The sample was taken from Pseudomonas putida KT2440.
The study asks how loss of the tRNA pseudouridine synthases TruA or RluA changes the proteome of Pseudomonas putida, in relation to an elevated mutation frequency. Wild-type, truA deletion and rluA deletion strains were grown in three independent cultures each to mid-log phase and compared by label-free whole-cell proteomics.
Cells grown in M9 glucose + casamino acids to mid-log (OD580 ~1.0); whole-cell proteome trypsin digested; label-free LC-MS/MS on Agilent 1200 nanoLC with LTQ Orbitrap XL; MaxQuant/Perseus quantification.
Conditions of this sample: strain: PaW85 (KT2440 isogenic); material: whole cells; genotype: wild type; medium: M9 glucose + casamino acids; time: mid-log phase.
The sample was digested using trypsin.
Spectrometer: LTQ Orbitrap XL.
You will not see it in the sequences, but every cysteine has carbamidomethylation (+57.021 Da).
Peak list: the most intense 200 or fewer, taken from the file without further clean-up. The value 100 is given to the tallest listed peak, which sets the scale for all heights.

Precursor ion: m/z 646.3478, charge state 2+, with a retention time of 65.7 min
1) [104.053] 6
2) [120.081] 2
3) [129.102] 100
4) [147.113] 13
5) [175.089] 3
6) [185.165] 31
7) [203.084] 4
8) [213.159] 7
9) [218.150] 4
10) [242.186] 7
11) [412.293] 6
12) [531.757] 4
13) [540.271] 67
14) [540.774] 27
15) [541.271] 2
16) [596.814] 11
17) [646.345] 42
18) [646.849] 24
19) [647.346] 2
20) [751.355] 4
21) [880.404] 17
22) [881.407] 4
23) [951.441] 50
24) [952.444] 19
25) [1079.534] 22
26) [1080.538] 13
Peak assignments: y1 (147.113) | y2 (218.150) | y6 (751.355) | y7 (880.404) | y8 (951.441) | y9 (1079.534) | y9(2+) (540.271) | y10(2+) (596.814) | b2 (213.159) | b4 (412.293) | y1-H2O (129.102) | y9-NH3(2+) (531.757) | a2 (185.165) | precursor(2+) (646.345) | LK internal (242.186) | F immonium (120.081) | y9(2+) 13C (540.774) | y9(2+) 13C2 (541.271) | precursor(2+) 13C (646.849) | precursor(2+) 13C2 (647.346) | y7 13C (881.407) | y8 13C (952.444) | y9 13C (1080.538)
Best candidate: VLKAEEEQFAK
Match confidence: 99%
Mods: none
Calculated monoisotopic mass: 1290.6820 Da
Precursor error: -0.7 ppm
Explained intensity: 97%
Organism: Pseudomonas putida